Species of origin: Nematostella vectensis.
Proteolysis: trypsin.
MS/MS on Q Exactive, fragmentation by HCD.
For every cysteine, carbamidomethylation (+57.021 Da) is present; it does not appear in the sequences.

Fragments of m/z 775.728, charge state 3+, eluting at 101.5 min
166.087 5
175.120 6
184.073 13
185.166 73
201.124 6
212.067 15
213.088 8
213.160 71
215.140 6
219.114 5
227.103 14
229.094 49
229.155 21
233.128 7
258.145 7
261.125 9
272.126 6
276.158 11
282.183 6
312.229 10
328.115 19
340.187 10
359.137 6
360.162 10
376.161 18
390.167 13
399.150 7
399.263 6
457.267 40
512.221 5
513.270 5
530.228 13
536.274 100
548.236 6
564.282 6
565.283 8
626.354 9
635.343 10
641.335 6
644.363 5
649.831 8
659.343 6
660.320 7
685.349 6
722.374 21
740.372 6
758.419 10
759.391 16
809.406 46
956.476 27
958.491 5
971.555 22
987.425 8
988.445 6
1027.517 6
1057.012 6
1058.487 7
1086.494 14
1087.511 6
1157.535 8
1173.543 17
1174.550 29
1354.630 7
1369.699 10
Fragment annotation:
  185.166 a2+
  201.124 int. SL
  213.088 int. DP
  213.160 b2+
  219.114 int. AF
  233.128 int. PY-CO
  258.145 y2-H2O+
  261.125 int. PY
  276.158 y2+
  312.229 b3+
  328.115 int. DPD
  390.167 int. PYE
  399.150 int. PDDA
  399.263 b4+
  536.274 y4+
  635.343 y5+
  649.831 b12++
  685.349 b13++
  722.374 y6+
  809.406 y7+
  956.476 y8+
  971.555 b9+
  1027.517 y9+
  1057.012 y19++
  1354.630 y12+
  1369.699 b13+
Interpretation: LVVSLKDTDPDDAFSSVPYEK
Estimated probability: 0.99
Alternative assignments: none in contention
PTMs: none
Elemental formula: C104H161N23O37
Monoisotopic mass: 2324.1424 Da
Matched intensity: 54%
Bonds covered: 11 of 20
Residues whose order the peaks leave open: L1-V2, L5-D9, P10-D12, P18-Y19, E20-K21